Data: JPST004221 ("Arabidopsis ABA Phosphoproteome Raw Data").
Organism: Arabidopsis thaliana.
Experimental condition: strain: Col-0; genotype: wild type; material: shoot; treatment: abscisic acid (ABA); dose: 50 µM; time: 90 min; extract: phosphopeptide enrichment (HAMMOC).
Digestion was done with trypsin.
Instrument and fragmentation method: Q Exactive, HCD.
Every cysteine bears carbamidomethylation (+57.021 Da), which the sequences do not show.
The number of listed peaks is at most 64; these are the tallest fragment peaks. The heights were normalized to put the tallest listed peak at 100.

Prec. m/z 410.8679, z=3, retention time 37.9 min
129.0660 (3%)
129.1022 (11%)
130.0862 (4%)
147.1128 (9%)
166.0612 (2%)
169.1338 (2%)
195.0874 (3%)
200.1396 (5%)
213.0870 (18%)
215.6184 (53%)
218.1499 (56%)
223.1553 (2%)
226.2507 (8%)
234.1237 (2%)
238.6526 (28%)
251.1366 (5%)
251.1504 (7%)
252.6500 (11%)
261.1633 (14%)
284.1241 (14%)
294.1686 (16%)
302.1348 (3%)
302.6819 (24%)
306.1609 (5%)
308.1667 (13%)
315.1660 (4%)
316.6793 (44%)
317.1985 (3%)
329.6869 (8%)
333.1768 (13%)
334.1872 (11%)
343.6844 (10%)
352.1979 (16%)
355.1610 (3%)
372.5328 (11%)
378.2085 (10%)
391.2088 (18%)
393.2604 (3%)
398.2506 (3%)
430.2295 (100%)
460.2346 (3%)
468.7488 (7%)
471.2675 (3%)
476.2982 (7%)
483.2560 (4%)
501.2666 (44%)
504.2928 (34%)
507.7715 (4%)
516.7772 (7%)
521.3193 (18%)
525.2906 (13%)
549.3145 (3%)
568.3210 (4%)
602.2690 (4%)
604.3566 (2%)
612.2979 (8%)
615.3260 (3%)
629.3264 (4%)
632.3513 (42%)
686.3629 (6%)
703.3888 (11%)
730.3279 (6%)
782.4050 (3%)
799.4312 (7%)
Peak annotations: 129.1022: y1-H2O, 130.0862: y1-NH3, 147.1128: y1, 195.0874: int HG, 200.1396: y2-H2O, 213.0870: int PD, 215.6184: y4++, 218.1499: y2, 223.1553: int LH-CO, 251.1366: y5++, 251.1504: int LH, 252.6500: b5-H3PO4++, 284.1241: int APD, 306.1609: y6-H2O++, 315.1660: y6++, 316.6793: b6-H3PO4++, 333.1768: y3, 334.1872: b3-H3PO4, 352.1979: b7-H3PO4++, 355.1610: int APDA, 378.2085: parent-H3PO4+++, 391.2088: b4-H3PO4, 430.2295: y4, 460.2346: y9-NH3++, 468.7488: y9++, 483.2560: y5-H2O, 501.2666: y5, 504.2928: b5-H3PO4, 516.7772: y10-NH3++, 525.2906: y10++, 602.2690: b5, 612.2979: y6-NH3, 629.3264: y6, 632.3513: b6-H3PO4, 703.3888: b7-H3PO4, 730.3279: b6, 782.4050: y8-NH3, 799.4312: y8
ID: T[+79.9663]LHGLQAPDAK
Confidence: 99%
Elemental formula: C50H84N15O19P
Precursor error: +1.1 ppm